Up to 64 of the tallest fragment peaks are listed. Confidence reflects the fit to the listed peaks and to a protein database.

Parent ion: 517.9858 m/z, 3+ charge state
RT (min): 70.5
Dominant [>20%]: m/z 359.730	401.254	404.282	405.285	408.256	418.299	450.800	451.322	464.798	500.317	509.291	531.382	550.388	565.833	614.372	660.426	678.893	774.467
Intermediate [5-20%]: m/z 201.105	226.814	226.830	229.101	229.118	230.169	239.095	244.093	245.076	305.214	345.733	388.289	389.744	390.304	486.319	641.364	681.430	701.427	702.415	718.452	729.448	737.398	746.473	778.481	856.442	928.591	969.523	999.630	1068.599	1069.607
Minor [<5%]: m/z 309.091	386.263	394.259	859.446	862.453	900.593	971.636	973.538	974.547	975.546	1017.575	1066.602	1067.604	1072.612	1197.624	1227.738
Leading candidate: (+304.21)-IIENPMVK(+304.21)
Assignment confidence: very high
Calculated monoisotopic mass: 1550.9351 Da; Explained intensity: 36%; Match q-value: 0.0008; Source protein: DNA polymerase III subunit gamma/tau (dnaX, Q6MH32); Position in protein: 593-600
Fragment assignments:
y1 451.322
y2 550.388
y3 681.430
y4 778.481
y4 2+ 389.744
b1 418.299
b2 531.382
b3 660.426
b4 774.467
a1 390.304
a4 746.473
intact tag 305.214
Likely co-fragmented peptide: (+304.21)-RGSLPIALDEVITDGHK(+304.21)R/5 at m/z 517.91, with b4 718.452, b6 928.591, b7 999.630, y6 1017.575, b9 1227.738

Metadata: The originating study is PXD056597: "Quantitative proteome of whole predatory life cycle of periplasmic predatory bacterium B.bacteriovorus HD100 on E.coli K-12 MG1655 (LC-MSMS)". The sample was prepared from Bdellovibrio bacteriovorus HD100. Sample conditions: strain: HD100 and K-12 MG1655; material: cell pellet; genotype: wild type; medium: Ca/HEPES buffer. The sample was digested using trypsin. Data were collected on Orbitrap Fusion Lumos.